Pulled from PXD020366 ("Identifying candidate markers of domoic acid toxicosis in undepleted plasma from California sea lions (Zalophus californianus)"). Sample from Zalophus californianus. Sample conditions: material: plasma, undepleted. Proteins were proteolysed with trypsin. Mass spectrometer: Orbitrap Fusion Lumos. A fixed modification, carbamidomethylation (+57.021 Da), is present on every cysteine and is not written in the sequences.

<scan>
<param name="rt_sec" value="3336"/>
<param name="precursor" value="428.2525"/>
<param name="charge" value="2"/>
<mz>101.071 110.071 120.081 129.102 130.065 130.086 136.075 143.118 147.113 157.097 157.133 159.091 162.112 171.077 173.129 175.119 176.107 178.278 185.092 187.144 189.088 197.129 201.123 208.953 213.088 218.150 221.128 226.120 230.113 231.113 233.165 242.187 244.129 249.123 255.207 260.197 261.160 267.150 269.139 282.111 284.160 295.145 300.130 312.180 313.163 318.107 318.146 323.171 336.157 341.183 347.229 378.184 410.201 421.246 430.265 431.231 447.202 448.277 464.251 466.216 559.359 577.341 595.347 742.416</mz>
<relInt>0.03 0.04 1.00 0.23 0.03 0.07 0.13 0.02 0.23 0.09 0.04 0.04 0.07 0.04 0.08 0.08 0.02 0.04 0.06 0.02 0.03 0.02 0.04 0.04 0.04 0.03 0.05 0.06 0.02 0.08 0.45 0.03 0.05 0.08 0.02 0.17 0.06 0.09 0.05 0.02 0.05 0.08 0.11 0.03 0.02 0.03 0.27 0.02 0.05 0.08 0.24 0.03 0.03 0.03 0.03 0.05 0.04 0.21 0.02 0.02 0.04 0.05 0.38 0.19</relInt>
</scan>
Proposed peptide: LFFTSLK (confidence 99%)
Mods: none | Precursor error: +0.3 ppm | Share of listed intensity explained: 72% | Cleavages seen: 6 of 6 | Taxon: Zalophus californianus | Neutral mass: 854.490 Da | Order taken from the database: none
Assigned peaks: 147.11 = y1 | 260.20 = y2 | 347.23 = y3 | 448.28 = y4 | 595.35 = y5 | 742.42 = y6 | 261.16 = b2 | 129.10 = y1-H2O | 130.09 = y1-NH3 | 242.19 = y2-H2O | 430.27 = y4-H2O | 577.34 = y5-H2O | 233.17 = a2 | 171.08 = TS-H2O internal | 173.13 = SL-CO internal | 189.09 = TS internal | 201.12 = SL internal | 221.13 = FT-CO internal | 231.11 = FT-H2O internal | 249.12 = FT internal | 267.15 = FF-CO internal | 295.15 = FF internal | 318.15 = FTS-H2O internal | 336.16 = FTS internal | 120.08 = F immonium